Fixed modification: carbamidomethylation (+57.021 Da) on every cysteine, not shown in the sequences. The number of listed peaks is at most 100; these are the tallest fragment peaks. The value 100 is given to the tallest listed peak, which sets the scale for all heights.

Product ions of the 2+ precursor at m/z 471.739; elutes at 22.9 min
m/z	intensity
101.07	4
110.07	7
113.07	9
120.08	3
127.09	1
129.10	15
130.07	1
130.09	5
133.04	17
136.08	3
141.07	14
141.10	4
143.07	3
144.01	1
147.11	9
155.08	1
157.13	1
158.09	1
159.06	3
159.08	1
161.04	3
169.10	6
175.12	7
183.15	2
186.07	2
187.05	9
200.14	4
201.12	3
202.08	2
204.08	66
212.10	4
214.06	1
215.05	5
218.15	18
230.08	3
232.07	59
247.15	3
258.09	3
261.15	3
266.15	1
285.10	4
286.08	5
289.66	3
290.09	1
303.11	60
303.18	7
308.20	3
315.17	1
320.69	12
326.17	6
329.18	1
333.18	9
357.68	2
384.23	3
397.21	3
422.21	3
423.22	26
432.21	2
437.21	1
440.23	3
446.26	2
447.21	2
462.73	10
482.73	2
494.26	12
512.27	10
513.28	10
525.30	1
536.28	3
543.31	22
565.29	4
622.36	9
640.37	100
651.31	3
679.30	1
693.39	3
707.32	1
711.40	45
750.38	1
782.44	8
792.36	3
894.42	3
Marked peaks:
129.10: y1-H2O
130.09: y1-NH3
133.04: a1
141.10: internal AP-CO
147.11: y1
169.10: internal AP
200.14: y2-H2O
201.12: y2-NH3
204.08: a2
214.06: b2-H2O
218.15: y2
232.07: b2
266.15: internal APP
285.10: b3-H2O
303.11: b3
308.20: internal PPL
315.17: y3-H2O
320.69: y6++
326.17: internal PLD
333.18: y3
397.21: internal PLDA
423.22: internal PPLD
446.26: y4
462.73: p-H2O++
494.26: internal PPLDA
525.30: y5-H2O
543.31: y5
622.36: y6-H2O
640.37: y6
693.39: y7-H2O
707.32: b7-H2O
711.40: y7
782.44: y8
Candidate sequences:
1. CAAPPLDAK | confident, 99%
Mods: only the fixed ones
Calculated mass: 941.4641 Da
Matched intensity: 76%
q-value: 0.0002
Taxon: Toxoplasma gondii
Precursor neutral mass: 941.463 Da
Order taken from the database: none

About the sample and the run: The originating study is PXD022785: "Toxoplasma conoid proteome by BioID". Sample source (organism): Toxoplasma gondii RH. Experimental condition: strain: RH Δku80 TATi; material: tachyzoites; treatment: biotin; dose: 150 µM; time: 24 h; medium: ED1 medium in human foreskin fibroblasts; extract: streptavidin pulldown. The protease used was trypsin. Analysis was carried out on Q Exactive.